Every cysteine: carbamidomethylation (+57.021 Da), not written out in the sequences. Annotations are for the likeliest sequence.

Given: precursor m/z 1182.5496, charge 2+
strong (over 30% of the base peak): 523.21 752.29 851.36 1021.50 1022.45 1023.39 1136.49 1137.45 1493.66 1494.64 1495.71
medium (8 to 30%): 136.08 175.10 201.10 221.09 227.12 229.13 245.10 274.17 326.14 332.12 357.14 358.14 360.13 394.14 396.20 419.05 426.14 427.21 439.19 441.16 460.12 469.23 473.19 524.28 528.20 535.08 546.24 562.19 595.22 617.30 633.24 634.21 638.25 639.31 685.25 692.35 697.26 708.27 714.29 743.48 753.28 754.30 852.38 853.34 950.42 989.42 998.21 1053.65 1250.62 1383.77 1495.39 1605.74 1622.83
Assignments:
175.10: y1
221.09: b2
245.10: y2-17
358.14: y3-18
523.21: y4 or b5
562.19: b6-18
638.25: y5
752.29: y6
753.28: y6+i
851.36: y7
852.38: y7+i
950.42: y8
1021.50: y9
1022.45: y9+i
1136.49: y10
1137.45: y10+i
1493.66: y13
Peptide call: YGSSQGYQPFIDAVVNDFNSR
Estimated confidence: very high, 99%
Mods: none
Calculated monoisotopic mass: 2363.0818 Da
Share of listed intensity explained: 39%
Bond coverage: 9 of 20
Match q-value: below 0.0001
Protein: Aminotransferase (Tery_3688, Q10YC5)
Precursor neutral mass: 2363.085 Da
Order not fixed by the main ion series: Y1-G2, S3-Q8, P9-I11, D17-S20

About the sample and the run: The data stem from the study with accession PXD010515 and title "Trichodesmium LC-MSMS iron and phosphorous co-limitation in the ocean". In terms of species, the sample is from Trichodesmium erythraeum IMS101. Sample conditions: strain: IMS101. Digestion: trypsin. Run on Orbitrap Fusion. Fragments were measured at unit resolution, so match them within 0.5 m/z.